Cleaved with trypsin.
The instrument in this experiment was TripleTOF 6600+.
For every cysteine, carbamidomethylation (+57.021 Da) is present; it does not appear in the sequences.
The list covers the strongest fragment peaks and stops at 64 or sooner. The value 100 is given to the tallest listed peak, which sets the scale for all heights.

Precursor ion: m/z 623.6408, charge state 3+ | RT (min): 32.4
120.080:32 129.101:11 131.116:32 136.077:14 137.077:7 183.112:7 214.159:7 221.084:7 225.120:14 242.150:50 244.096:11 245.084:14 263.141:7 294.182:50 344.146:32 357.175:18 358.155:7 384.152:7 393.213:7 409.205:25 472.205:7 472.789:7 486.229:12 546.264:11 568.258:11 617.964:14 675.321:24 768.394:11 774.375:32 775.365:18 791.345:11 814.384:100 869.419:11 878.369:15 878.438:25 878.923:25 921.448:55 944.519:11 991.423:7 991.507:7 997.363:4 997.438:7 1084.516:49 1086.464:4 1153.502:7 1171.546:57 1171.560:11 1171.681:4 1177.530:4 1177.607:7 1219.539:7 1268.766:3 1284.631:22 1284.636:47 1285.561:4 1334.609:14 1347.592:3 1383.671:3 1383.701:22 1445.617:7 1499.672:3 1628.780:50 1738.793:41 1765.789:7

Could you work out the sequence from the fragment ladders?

The precursor sits at m/z 623.6408 with charge 3+, so the neutral mass is 1867.901 Da.

y series (read from the C-terminus; start 19.018, water plus a proton):
y2 294.182: +275.164 = a gap consistent with F + K
y3 409.205: +115.023 = D
y4 546.264: +137.059 = H
y5 675.321: +129.057 = E
y6 774.375: +99.054 = V
y7 921.448: +147.073 = F
y8 1084.516: +163.068 = Y
y9 1171.546: +87.030 = S
y10 1284.631: +113.085 = L/I
y11 1383.701: +99.070 = V
Between the last y ion and the whole peptide (MH+): 485.21 = a gap of unknown composition

b ladder, read from the N-terminal end, beginning with a proton (1.007):
b2 242.150: +241.143 = a gap consistent with L/I + Q
b3 357.175: +115.025 = D
b4 486.229: +129.054 = E

Combined: (241.143 Da)DEVLSYFVEHD(275.164 Da). These steps give only the mass of each gap. Read L as L or I.

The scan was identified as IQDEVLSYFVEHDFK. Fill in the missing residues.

241.143 = IQ (calculated 241.143)
275.164 = FK (calculated 275.163)
The peptide's calculated mass is 1867.899 Da.

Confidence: 99%
Interpreted peaks: 120.080 -> immonium F; 136.077 -> immonium Y; 214.159 -> a2; 225.120 -> b2-NH3; 242.150 -> b2; 244.096 -> QD internal; 294.182 -> y2; 344.146 -> DEV internal; 357.175 -> b3; 409.205 -> y3; 472.205 -> QDEV internal; 486.229 -> b4; 546.264 -> y4; 568.258 -> b5-NH3; 617.964 -> precursor-NH3+++; 675.321 -> y5; 774.375 -> y6; 814.384 -> y13++; 869.419 -> y14-H2O++; 921.448 -> y7; 1084.516 -> y8; 1171.546 -> y9; 1284.631 -> y10; 1383.701 -> y11; 1738.793 -> y14-NH3